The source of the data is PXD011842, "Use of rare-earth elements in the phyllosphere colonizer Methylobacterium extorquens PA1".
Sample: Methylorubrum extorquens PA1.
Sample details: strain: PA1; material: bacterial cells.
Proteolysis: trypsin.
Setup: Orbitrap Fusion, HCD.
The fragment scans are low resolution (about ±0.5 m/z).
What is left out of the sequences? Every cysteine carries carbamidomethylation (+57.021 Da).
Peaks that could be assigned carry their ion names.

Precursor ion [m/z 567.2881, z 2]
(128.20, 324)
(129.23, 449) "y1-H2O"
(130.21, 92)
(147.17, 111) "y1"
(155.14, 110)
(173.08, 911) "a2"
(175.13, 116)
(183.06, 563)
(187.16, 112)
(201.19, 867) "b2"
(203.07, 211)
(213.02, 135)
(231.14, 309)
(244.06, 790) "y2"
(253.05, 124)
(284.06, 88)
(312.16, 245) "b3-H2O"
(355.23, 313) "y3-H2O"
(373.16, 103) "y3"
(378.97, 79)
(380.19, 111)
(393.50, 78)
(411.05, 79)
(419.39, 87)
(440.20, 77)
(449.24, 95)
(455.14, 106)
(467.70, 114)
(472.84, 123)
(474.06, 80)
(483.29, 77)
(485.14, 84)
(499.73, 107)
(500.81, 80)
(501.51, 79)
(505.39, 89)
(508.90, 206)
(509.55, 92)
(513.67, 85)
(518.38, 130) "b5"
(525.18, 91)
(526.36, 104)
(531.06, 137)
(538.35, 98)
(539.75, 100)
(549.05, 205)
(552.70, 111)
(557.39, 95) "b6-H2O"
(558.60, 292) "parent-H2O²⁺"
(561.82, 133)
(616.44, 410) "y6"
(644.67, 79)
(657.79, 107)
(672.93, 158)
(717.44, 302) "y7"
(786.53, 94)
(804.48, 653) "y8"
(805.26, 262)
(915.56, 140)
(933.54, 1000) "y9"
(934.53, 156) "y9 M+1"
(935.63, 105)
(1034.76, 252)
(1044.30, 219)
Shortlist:
1) VTESTGSVEPK, very high
Formula: C47H80N12O20; Calculated mass: 1132.5612 Da; Error: +0.4 ppm; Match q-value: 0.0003; Order not fixed by the main ion series: V1-T2, G6-V8